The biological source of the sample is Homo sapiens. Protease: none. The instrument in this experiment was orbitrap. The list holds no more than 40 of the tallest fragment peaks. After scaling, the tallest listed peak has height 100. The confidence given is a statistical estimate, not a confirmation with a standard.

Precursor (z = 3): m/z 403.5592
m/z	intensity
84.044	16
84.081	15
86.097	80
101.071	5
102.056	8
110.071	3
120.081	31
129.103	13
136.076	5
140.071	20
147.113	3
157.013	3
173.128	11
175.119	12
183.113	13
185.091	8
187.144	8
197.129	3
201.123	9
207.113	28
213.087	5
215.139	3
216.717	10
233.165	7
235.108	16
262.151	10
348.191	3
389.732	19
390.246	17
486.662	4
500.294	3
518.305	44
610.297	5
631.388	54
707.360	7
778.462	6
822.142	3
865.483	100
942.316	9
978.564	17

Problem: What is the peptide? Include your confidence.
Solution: ETLSFIQKSR
Probability correct: 0.99

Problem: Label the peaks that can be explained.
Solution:
* 175.119 = y1+ +R
* 262.151 = y2+ +S
* 390.246 = y3+ +K
* 518.305 = y4+ +Q
* 631.388 = y5+ +I
* 778.462 = y6+ +F
* 389.732 = y6++
* 865.483 = y7+ +S
* 978.564 = y8+ +L
* 500.294 = y4-H2O+
* 213.087 = b2-H2O+
* 102.056 = a1+
* 173.128 = int. LS-CO
* 183.113 = int. LS-H2O
* 187.144 = int. TL-CO
* 197.129 = int. TL-H2O
* 201.123 = int. LS
* 207.113 = int. SF-CO
* 215.139 = int. TL
* 235.108 = int. SF
* 348.191 = int. LSF
* 84.044 = imm. E-H2O
* 84.081 = imm. K-NH3
* 86.097 = imm. L/I
* 101.071 = imm. Q
* 120.081 = imm. F

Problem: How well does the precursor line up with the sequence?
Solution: The deviation from the calculated m/z of 403.5593 is -0.3 ppm.

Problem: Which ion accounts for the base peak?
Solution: m/z 865.483 is due to y7+, that is, the last 7 residues (SFIQKSR), charge 1+.

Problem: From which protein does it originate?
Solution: Interleukin-1 receptor accessory protein (IL1RAP, Q9NPH3), residues 453 to 462.